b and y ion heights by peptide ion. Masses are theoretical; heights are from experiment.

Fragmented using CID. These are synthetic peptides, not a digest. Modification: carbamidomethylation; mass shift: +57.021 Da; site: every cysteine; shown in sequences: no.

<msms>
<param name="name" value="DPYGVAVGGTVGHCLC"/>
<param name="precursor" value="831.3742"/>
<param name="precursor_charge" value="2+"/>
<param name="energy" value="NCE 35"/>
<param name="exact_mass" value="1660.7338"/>
<masses>292.1326 376.1503 433.1718 452.1632 532.2402 589.2221 603.2773 605.7962 615.2919 643.8026 646.2436 685.8115 702.3457 725.3343 742.3536 745.3120 759.3672 773.8607 816.3887 846.3597 903.3812 917.4363 960.4026 1016.5048 1059.4711 1073.5262 1130.5082 1210.5851 1229.5765 1286.5980 1370.6157 1449.6614 1483.6998</masses>
<heights>200 500 800 500 2300 1000 3101 300 600 400 3101 1801 7002 1500 4099 1300 2200 900 600 800 2400 900 10000 1000 3601 600 5000 700 700 1500 400 100 2400</heights>
<annotation>"y2" "b3" "b4" "y3" "b5" "y4" "b6" "b13^2" "y12^2" "y13^2" "y5" "b14^2" "b7" "y14^2" "b15^2" "y6" "b8" "y15^2" "b9" "y7" "y8" "b10" "y9" "b11" "y10" "b12" "y11" "b13" "y12" "y13" "b14" "y14" "b15"</annotation>
</msms>

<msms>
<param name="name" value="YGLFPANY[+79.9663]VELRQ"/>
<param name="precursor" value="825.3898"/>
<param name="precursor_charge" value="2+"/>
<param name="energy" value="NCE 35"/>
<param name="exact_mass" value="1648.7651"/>
<masses>303.1775 334.1761 416.2616 481.2445 545.3042 578.2973 585.2712 644.3726 649.3344 658.8054 715.3474 743.8582 752.3552 763.3774 887.4023 1001.4452 1006.4070 1072.4823 1105.4755 1169.5350 1234.5181 1316.6035 1347.6021 1503.7032</masses>
<heights>300 1200 500 900 500 100 3601 400 200 4500 300 200 2000 200 400 600 200 500 200 10000 400 500 400 100</heights>
<annotation>"y2" "b3" "y3" "b4" "y4" "b5" "y9^2" "y5" "b6" "y10^2" "y11^2" "y12^2" "b12^2" "b7" "y6" "y7" "b8" "y8" "b9" "y9" "b10" "y10" "b11" "b12"</annotation>
</msms>

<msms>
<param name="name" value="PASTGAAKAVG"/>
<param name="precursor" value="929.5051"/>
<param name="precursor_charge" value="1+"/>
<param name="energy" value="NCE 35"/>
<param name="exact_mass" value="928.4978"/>
<masses>374.2398 445.2769 485.2354 516.3140 556.2725 573.3355 674.3832 684.3675 755.4046 761.4152 854.4730</masses>
<heights>200 200 200 200 600 200 100 2900 3799 500 10000</heights>
<annotation>"y4" "y5" "b6" "y6" "b7" "y7" "y8" "b8" "b9" "y9" "b10"</annotation>
</msms>

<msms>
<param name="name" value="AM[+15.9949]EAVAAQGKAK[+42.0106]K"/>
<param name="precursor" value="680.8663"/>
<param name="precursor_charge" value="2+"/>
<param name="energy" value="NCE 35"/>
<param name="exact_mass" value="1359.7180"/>
<masses>219.0798 317.2183 348.1224 351.2189 386.7374 388.2554 419.1595 422.2560 471.7902 487.2422 507.3087 516.3504 518.2279 522.7607 571.8300 573.3719 589.2650 607.8135 645.3477 660.3021 701.4304 772.4676 788.3607 843.5047 845.3822 942.5731 973.4772 1013.6102 1044.5143 1142.6528 1214.6198</masses>
<heights>500 900 2000 200 200 2100 3101 200 900 200 1500 1801 2500 300 4500 5498 1801 1000 1400 8599 2500 6099 800 10000 2000 5200 900 1400 600 1300 1200</heights>
<annotation>"b2" "y2" "b3" "y6^2" "y7^2" "y3" "b4" "y8^2" "y9^2" "b10^2" "y10^2" "y4" "b5" "b11^2" "y11^2" "y5" "b6" "b12^2" "y12^2" "b7" "y6" "y7" "b8" "y8" "b9" "y9" "b10" "y10" "b11" "y11" "b12"</annotation>
</msms>

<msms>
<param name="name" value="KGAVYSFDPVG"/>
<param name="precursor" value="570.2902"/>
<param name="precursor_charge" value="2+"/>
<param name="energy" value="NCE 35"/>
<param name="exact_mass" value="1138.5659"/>
<masses>272.1605 356.2292 387.1874 434.7136 483.2400 519.2925 532.7742 534.2559 606.3246 621.2878 753.3930 784.3512 868.4199 965.4727</masses>
<heights>1400 600 600 200 10000 3601 9702 400 200 700 900 500 3999 1801</heights>
<annotation>"y3" "b4" "y4" "b8^2" "b9^2" "b5" "b10^2" "y5" "b6" "y6" "b7" "y7" "b8" "b9"</annotation>
</msms>

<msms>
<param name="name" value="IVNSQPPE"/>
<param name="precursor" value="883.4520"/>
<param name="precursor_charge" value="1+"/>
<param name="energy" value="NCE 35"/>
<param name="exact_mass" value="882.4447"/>
<masses>327.2027 342.1660 414.2347 470.2245 542.2933 639.3461 671.2995</masses>
<heights>200 10000 200 200 2600 800 300</heights>
<annotation>"b3" "y3" "b4" "y4" "b5" "b6" "y6"</annotation>
</msms>

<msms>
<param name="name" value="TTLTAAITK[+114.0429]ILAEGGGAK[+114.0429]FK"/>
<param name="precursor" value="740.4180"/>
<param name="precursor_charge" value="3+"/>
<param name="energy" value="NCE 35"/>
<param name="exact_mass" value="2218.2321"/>
<masses>268.6632 294.1812 304.1818 316.1867 332.6925 361.2032 389.7140 417.2344 454.2352 488.2715 489.7538 508.2928 536.3191 546.2958 559.3086 564.8348 602.8379 607.3562 621.3768 656.8954 664.3777 672.3926 721.3992 723.9068 749.9274 773.4404 774.4307 778.4206 806.9489 830.9727 842.4674 866.4912 902.0098 907.4632 952.5336 963.5364 978.5003 1009.0757 1015.5782 1037.0706 1059.5995 1091.5844 1128.6624 1204.6685 1241.7463 1312.7834 1441.8260 1498.8475 1547.8540</masses>
<heights>100 1000 100 500 100 400 900 800 600 900 1801 500 2000 1600 1500 700 1600 1300 1200 1300 3301 5098 10000 4399 200 1000 4800 8799 600 4399 800 6099 6001 4700 8799 1300 5298 8701 1300 2000 500 1400 1400 500 900 300 200 200 100</heights>
<annotation>"y3^2" "y2" "y4^2" "b3" "y5^2" "y6^2" "y7^2" "b4" "y8^2" "b5" "y9^2" "b9^2" "y3" "y10^2" "b6" "b10^2" "y11^2" "y4" "b11^2" "b12^2" "y5" "b7" "y6" "y12^2" "b14^2" "b8" "y13^2" "y7" "b16^2" "y14^2" "b17^2" "y15^2" "y16^2" "y8" "y17^2" "b18^2" "y9" "y18^2" "b9" "b19^2" "y19^2" "y10" "b10" "y11" "b11" "b12" "b13" "b14" "y13"</annotation>
</msms>